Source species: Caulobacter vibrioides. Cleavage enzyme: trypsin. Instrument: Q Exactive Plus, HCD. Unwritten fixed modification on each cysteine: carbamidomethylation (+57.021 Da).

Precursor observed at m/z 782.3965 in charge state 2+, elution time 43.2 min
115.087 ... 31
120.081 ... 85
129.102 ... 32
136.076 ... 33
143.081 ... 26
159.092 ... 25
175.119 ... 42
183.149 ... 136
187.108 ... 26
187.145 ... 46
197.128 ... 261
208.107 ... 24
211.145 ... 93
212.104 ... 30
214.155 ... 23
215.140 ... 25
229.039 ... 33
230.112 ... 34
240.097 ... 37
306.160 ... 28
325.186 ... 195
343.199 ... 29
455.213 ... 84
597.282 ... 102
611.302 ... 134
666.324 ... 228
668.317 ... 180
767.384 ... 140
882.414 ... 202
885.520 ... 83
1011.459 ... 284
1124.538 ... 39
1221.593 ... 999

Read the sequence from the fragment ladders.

Charge 2+ and m/z 782.3965 put the neutral mass of the precursor at 1562.778 Da.

For the y series, read from the C-terminus and start from water plus a proton (19.018):
y1 175.119: +156.101 = R
y2 306.160: +131.041 = M
y4 597.282: +291.122 = a gap that fits Q + Y (order open)
y5 668.317: +71.035 = A
y6 767.384: +99.067 = V
y7 882.414: +115.030 = D
y8 1011.459: +129.045 = E
y9 1124.538: +113.079 = L/I
y10 1221.593: +97.055 = P
What is left from the last y ion to MH+: 342.19 = a gap that fits R + W (order open)

Starting from a proton (1.007), the b series reads from the N-terminus:
b2 215.140: +214.133 = a gap that fits L/I + T (order open)
b3 343.199: +128.059 = Q

So far the sequence reads [gap 214.133]QPLEDVA[gap 291.122]MR, with masses in place of the unread parts. I and L are not distinguished.

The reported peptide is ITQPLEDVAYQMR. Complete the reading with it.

- IT: calculated 214.132, observed 214.133
- YQ: calculated 291.122, observed 291.122
Whole peptide: calculated 1562.776 Da, measured 1562.778.

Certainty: confident, 99%
Fragment annotation:
136.076 Y immonium
175.119 y1
183.149 internal PL-CO
187.145 a2
197.128 b2-H2O
211.145 internal PL
212.104 internal TQ-H2O
215.140 b2
230.112 internal TQ
306.160 y2
325.186 b3-H2O
343.199 b3
455.213 internal PLED
597.282 y4
611.302 y10²⁺
666.324 y11-H2O²⁺
668.317 y5
767.384 y6
882.414 y7
1011.459 y8
1124.538 y9
1221.593 y10